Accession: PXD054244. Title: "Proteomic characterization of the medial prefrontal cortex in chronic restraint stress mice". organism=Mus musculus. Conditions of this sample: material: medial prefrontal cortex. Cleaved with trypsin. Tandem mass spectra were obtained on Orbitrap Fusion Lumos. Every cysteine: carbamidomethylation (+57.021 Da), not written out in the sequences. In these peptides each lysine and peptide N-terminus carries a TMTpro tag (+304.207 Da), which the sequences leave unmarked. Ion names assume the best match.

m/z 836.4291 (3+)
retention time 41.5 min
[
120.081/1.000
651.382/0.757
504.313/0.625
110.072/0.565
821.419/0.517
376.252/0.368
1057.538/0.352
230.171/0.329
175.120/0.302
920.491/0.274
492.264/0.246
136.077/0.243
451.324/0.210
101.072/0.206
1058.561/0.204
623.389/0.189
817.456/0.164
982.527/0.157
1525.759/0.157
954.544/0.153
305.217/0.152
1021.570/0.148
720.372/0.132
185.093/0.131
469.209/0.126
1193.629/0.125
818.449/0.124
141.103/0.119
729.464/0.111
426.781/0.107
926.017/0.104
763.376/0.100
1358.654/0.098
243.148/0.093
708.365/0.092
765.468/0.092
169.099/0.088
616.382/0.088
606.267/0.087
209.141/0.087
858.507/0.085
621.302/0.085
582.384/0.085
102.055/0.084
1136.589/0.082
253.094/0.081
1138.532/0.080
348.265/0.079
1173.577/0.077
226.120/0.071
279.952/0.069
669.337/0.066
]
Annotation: 175.120 y1, 492.264 y4, 621.302 y5, 720.372 y6, 821.419 y7, 920.491 y8, 1057.538 y9, 1525.759 y14, 763.376 y14++, 376.252 b1, 504.313 b2, 651.382 b3, 982.527 b6, 817.456 b5-H2O, 818.449 b5-NH3, 623.389 a3, 954.544 a6, 141.103 int. PA-CO, 169.099 int. PA, 185.093 int. PS, 226.120 int. PAG, 253.094 int. DH, 469.209 int. PAGQD, 606.267 int. PAGQDH, 101.072 imm. Q, 102.055 imm. E, 110.072 imm. H, 120.081 imm. F, 305.217 intact tag
Peptide candidates: {"AQFPSFPAGQDHVTVEMSVR": "99%"}
Modifications: only the fixed ones | Chemical formula: C105[13C]7H172N28[15N]2O33S | Monoisotopic mass: 2506.2599 Da | Mass error: +2.2 ppm | Share of listed intensity explained: 73% | Backbone bonds with an ion: 11 of 19 | Measured neutral mass: 2506.265 Da